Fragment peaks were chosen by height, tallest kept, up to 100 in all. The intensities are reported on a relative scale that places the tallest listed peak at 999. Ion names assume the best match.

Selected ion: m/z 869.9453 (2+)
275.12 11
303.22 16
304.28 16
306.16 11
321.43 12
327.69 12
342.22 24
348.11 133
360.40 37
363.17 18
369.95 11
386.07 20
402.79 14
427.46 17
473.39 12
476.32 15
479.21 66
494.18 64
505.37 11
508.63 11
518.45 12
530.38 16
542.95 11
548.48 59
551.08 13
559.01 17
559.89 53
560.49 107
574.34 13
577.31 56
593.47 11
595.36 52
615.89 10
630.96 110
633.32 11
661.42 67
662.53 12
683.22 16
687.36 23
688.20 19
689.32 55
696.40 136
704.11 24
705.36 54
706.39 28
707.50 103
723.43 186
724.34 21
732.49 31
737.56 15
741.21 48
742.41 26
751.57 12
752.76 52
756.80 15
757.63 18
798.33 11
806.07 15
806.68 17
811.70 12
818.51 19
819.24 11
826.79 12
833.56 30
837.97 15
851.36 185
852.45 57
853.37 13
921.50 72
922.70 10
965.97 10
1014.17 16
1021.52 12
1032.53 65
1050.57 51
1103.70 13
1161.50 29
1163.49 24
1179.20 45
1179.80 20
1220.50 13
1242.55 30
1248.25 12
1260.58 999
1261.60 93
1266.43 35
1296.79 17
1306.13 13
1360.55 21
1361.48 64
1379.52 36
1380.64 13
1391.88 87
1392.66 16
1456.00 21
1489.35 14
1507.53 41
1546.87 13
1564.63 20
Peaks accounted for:
360.40  y3
560.49  y5
707.50  y6
921.50  y8
1050.57  y9
1163.49  y10
1260.58  y11
630.96  y11^2+
1391.88  y12
696.40  y12^2+
348.11  b3
479.21  b4
1179.80  b10
1266.43  b11
1379.52  b12
1564.63  b14
342.22  y3-18
1242.55  y11-18
1161.50  b10-18
548.48  a5
661.42  a6
1261.60  y11 isotope
1380.64  b12 isotope
Match: SFLMPIEDVFSIQGR
Certainty: confident, 99%
Alternatives: -
Monoisotopic mass: 1737.8760 Da; Matched intensity: 54%; Cleavages seen: 10 of 14; Neutral mass: 1737.876 Da; Residues whose order the peaks leave open: S1-L3, D8-V9, Q13-G14

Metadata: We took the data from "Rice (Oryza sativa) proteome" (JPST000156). In terms of species, the sample is from Oryza sativa. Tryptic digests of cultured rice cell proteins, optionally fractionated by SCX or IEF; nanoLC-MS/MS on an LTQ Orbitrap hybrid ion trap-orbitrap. The enzyme used for digestion was trypsin. MS used: LTQ Orbitrap. Fragment m/z values are accurate only to about 0.5.